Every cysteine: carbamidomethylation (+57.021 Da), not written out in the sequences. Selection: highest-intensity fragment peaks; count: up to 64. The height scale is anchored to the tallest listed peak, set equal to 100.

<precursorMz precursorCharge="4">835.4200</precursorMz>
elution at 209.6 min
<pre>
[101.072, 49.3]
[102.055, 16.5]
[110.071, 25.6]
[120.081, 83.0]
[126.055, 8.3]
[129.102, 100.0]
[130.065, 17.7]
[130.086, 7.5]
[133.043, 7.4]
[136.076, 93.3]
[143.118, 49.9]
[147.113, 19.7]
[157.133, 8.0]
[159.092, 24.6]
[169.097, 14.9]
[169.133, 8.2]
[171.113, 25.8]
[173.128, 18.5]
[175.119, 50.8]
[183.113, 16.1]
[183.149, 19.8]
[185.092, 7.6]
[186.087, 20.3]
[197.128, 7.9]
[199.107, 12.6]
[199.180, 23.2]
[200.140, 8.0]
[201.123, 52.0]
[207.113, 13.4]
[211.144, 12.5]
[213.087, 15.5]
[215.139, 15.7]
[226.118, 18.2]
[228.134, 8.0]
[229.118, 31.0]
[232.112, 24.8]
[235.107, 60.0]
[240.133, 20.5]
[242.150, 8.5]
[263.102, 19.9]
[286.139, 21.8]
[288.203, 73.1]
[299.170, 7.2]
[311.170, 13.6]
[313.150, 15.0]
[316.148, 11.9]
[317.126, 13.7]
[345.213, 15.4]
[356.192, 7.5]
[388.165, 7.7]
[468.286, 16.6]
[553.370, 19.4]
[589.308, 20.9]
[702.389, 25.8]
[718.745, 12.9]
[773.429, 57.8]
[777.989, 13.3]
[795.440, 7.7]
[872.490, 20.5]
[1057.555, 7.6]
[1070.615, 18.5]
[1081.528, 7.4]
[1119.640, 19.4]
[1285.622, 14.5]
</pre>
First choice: AVQGVTVDPYFHDRVASFYEGQVAIWDLR
Assignment confidence: probable
Modifications: none; Molecular formula: C154H224N40O44; Precursor error: -0.3 ppm; Intensity explained: 44%; Bonds covered: 10 of 28; Species: Homo sapiens; Order not fixed by the main ion series: A1-V2, V5-F11, H12-Q22, W26-D27
Fragment annotation: 175.119 y1 | 288.203 y2 | 589.308 y4 | 702.389 y5 | 773.429 y6 | 872.490 y7 | 1081.528 y18^2 | 171.113 b2 | 299.170 b3 | 356.192 b4 | 143.118 a2 | 316.148 int TVD | 101.072 Q immonium | 102.055 E immonium | 110.071 H immonium | 120.081 F immonium | 136.076 Y immonium | 159.092 W immonium

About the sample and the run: Sample: Homo sapiens. Conditions of this sample: material: peripheral blood mononuclear cells; treatment: inflammatory stimulation plus dexamethasone; extract: nuclear proteins; method: Q Exactive LC-MS/MS. Proteins were digested with trypsin. The technique used to fragment the peptides was HCD.